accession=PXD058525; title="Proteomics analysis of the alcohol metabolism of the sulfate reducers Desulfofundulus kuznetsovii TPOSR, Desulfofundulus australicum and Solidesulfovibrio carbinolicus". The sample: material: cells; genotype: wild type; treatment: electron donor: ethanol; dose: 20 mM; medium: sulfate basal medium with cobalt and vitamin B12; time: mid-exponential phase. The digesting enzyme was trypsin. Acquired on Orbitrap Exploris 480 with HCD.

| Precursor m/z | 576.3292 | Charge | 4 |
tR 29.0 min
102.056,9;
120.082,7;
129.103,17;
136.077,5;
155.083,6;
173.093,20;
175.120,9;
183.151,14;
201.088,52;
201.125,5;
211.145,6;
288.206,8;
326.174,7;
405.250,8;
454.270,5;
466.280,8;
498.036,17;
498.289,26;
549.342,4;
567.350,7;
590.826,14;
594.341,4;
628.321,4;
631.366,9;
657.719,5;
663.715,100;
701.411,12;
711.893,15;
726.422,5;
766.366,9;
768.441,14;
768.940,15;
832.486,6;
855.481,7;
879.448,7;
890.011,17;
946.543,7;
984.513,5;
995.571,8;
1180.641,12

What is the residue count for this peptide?
Peptide length = 20 residues.

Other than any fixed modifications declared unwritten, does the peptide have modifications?
Modifications to report: none.

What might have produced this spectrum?
1) AEIPLDKLGGKPVEEFLYKR | confident

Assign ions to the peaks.
102.056: immonium E
120.082: immonium F
136.077: immonium Y
173.093: a2
175.120: y1
183.151: int IP-CO
201.088: b2
211.145: int IP
326.174: int PLD
405.250: int LYK
454.270: int PLDK
466.280: y3
498.036: y17^4+
498.289: y17^4+ isotope
567.350: int PLDKL
590.826: y9^2+
631.366: y16^3+
663.715: y17^3+
701.411: y18^3+
711.893: y12^2+
768.441: y13^2+
768.940: y13^2+ isotope
832.486: y14^2+
855.481: y6
890.011: y15^2+
946.543: y16^2+
984.513: y7
1180.641: y9